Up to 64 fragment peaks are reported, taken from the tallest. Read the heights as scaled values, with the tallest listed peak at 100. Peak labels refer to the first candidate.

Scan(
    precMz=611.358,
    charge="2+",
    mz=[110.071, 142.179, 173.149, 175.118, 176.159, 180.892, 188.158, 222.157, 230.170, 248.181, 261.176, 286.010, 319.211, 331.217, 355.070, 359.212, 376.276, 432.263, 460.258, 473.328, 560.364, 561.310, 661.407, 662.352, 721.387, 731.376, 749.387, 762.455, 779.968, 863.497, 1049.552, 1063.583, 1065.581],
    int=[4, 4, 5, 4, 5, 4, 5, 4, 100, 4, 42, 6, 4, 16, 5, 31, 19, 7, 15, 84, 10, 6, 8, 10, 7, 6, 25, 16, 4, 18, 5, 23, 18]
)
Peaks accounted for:
cleaved tag	230.17
a1	331.22
b1	359.21
y1	376.28
y6++	432.26
b2	460.26
y2	473.33
y3	560.36
b3	561.31
y4	661.41
b4	662.35
a5	721.39
b5-H2O	731.38
b5	749.39
y5	762.46
y6	863.50
What it could be: {"(tmt)-ETTTSPK(tmt)": "high, 99%"}
PTMs: a TMT 6/10/11-plex tag on the N-terminus and a TMT 6/10/11-plex tag on K7
Chemical formula: C47[13C]8H94N10[15N]2O18
Matched intensity: 72%
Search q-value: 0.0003
Source protein: Tyrosine-protein kinase Tec (TEC, P42680)
Location: 304-310
Protein's organism: Homo sapiens
Precursor neutral mass: 1220.701 Da

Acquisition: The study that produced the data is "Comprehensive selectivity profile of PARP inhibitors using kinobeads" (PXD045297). In terms of species, the sample is from Homo sapiens. Sample conditions: material: lysate mix of HEK293, K-562, HepG2 cells and placenta; method: kinobeads pull-down, TMT labelled. Cleaved with trypsin.